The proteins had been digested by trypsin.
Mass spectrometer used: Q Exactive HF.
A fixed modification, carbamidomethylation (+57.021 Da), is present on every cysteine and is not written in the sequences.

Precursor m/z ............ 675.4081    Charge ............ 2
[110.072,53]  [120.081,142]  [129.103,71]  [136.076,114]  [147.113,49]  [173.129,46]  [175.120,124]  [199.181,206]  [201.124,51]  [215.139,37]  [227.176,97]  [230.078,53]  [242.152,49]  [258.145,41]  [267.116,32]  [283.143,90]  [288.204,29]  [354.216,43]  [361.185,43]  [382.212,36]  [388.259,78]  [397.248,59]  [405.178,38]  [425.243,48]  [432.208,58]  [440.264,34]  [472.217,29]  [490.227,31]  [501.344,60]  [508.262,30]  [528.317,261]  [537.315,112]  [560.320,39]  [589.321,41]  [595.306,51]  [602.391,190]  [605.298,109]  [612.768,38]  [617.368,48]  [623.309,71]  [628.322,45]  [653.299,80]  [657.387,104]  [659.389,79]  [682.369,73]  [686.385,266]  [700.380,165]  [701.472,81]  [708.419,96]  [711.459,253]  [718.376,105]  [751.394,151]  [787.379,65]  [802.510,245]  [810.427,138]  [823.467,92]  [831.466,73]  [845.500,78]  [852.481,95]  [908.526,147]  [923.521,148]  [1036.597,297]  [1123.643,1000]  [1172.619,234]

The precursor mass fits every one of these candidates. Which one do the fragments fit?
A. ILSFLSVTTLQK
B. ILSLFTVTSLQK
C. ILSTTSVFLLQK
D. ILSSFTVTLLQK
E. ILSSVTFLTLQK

D, ILSSFTVTLLQK. Matches among the b and y ions: 5 for A, 6 for B, 6 for C, 8 for D and 6 for E.

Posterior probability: 99%
Explained peaks: 1123.643 -> y10; 1036.597 -> y9; 802.510 -> y7; 199.181 -> a2; 602.391 -> y5; 120.081 -> Imm-F; 227.176 -> b2; 388.259 -> y3; 831.466 -> b8-H2O; 129.103 -> y1-H2O; 501.344 -> y4; 147.113 -> y1; 258.145 -> y2-NH3